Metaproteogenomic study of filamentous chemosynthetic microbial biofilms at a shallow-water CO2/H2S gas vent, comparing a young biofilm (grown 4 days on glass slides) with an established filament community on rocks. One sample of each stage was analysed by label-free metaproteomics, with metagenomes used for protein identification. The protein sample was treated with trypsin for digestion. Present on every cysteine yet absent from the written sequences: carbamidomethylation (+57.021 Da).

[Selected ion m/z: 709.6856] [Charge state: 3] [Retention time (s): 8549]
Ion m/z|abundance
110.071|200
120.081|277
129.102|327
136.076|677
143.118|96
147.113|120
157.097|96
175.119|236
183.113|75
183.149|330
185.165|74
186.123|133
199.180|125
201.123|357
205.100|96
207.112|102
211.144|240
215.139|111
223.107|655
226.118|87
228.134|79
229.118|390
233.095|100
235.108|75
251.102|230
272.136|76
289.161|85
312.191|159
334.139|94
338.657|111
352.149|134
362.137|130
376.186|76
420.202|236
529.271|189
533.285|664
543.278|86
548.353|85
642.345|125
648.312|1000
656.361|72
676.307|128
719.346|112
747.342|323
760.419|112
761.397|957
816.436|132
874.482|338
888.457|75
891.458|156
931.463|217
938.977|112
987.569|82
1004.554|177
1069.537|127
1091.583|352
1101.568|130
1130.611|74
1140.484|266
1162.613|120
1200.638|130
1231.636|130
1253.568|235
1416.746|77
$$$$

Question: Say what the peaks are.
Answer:
- y1 +R, 175.119
- y2 +N, 289.161
- y3 +M, 420.202
- y4 +L, 533.285
- y5 +D, 648.312
- y6 +L, 761.397
- y7 +I, 874.482
- y8 +L, 987.569
- y10 +DE, 1231.636
- y12 +GK, 1416.746
- y15(2+) +MEV, 888.457
- y16(2+) +T, 938.977
- b2 +SY, 251.102
- b3 +T, 352.149
- b10, 1140.484
- b11 +L, 1253.568
- y2-NH3, 272.136
- b3-H2O, 334.139
- a2, 223.107
- int VG-CO, 129.102
- int VG, 157.097
- int GK, 186.123
- int EV-CO, 201.123
- int TM-CO, 205.100
- int EV, 229.118
- int TM, 233.095
- int TME, 362.137
- Y immonium, 136.076

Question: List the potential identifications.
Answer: SYTMEVGKDELILDLMNR
ID confidence: 99%
Not ruled out: n/a

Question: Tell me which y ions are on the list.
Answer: y1, y2, y3, y4, y5, y6, y7, y8, y10, y12, y15 and y16.

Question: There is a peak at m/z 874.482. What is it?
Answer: At m/z 874.482 the ion is y7, which denotes the last 7 residues (ILDLMNR), charge 1+.